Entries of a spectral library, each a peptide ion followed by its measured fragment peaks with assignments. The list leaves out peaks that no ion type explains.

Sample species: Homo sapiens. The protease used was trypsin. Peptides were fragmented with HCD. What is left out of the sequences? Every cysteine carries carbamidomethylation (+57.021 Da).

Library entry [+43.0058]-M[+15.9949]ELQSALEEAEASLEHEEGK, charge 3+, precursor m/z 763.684
163.05 12 a1
191.05 100 b1
204.14 15 y2
215.14 6 int(EL-CO)
216.10 6 int(QS)
243.13 11 int(EL)
259.10 6 int(EE)
272.16 4 int(SAL)
287.14 7 int(QSA)
320.09 70 b2
330.13 4 int(EEA)
333.18 9 y3
401.20 6 int(SALE)
405.18 7 a3
433.18 23 b3
462.23 5 y4
564.76 4 y10++
599.28 24 y5
655.80 6 y12-H2O++
664.81 13 y12++
720.32 8 y13-H2O++
728.32 18 y6
729.33 32 y13++
785.87 37 y14++
821.39 34 y15++
841.41 11 y7
855.90 11 y16-H2O++
864.91 100 y16++
911.42 14 y8-NH3
919.93 31 y17-H2O++
920.43 87 y17-NH3++
928.44 40 y8
928.93 52 y17++
985.48 23 y18++
999.48 34 y9
1040.99 8 y19-H2O++
1041.49 15 y19-H2O++ isotope
1050.00 44 y19++
1128.52 30 y10
1199.56 32 y11
1328.60 23 y12
1457.65 19 y13
1570.74 7 y14
How sure: 99%

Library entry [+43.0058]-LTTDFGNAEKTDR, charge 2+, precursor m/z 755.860
120.08 32 F immonium
129.10 100 a1
157.10 74 b1
157.11 4 y1-H2O
175.12 81 y1
185.09 15 int(TT-H2O)
203.10 5 int(TT)
217.08 9 int(TD)
240.13 39 b2-H2O
258.14 29 b2
290.15 11 y2
300.12 20 int(TTD-H2O)
318.13 23 int(TTD)
319.14 4 int(FGN)
341.18 14 b3-H2O
391.20 21 y3
445.72 10 y8++
456.21 9 b4-H2O
576.77 5 y10++
618.29 4 y11-H2O++
618.78 5 y11-NH3++
627.29 14 y11++
648.33 24 y5
659.81 4 b12-H2O++
668.81 5 b12++
677.81 16 y12++
719.37 25 y6
833.41 25 y7
873.41 18 y8-NH3
890.43 85 y8
1037.50 56 y9
1135.50 5 y10-NH3
1152.52 45 y10
1253.58 27 y11
How sure: 99%